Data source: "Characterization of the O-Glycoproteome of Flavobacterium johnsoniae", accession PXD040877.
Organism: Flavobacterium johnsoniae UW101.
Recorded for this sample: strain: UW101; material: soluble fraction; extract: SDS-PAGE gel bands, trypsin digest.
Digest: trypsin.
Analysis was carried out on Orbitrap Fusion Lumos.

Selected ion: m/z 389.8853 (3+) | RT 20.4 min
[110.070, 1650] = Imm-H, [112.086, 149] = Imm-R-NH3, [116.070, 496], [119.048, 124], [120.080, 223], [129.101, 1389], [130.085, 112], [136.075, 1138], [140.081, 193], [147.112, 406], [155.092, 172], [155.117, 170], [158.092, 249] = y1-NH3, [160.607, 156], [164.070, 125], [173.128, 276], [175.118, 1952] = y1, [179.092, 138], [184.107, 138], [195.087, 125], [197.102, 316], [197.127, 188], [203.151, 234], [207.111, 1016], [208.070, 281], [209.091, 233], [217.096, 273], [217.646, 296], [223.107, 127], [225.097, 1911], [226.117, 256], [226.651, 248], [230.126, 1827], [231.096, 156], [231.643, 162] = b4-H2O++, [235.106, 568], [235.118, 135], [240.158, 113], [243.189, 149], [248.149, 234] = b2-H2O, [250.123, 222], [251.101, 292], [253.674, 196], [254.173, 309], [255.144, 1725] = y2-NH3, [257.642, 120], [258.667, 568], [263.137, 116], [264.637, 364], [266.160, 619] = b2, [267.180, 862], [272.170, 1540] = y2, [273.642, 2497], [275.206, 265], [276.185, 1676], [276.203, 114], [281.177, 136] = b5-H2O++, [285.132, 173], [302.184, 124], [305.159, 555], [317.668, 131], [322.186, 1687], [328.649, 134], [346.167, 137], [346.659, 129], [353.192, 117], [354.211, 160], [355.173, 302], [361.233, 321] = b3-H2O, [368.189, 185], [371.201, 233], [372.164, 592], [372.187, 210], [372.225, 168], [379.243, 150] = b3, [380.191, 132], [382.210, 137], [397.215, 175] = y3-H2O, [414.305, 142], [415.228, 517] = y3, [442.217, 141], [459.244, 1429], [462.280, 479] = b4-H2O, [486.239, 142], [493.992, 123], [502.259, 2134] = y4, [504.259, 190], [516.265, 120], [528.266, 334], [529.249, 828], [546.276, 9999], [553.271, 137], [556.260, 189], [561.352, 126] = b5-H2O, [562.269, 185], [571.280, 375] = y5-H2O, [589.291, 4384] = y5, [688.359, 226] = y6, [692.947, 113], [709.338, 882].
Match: HKLTVSSE[Methyl]PR
Estimated probability: 0.90
Next best: nothing close
Chemical formula: C50H86N16O16; Theoretical neutral mass: 1166.6408 Da; Mass error: -5.7 ppm; Bond coverage: 8 of 9; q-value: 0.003; Protein match: Large ribosomal subunit protein bL34 (rpmH, A5FNT8); Species: Flavobacterium johnsoniae; Precursor neutral mass: 1166.634 Da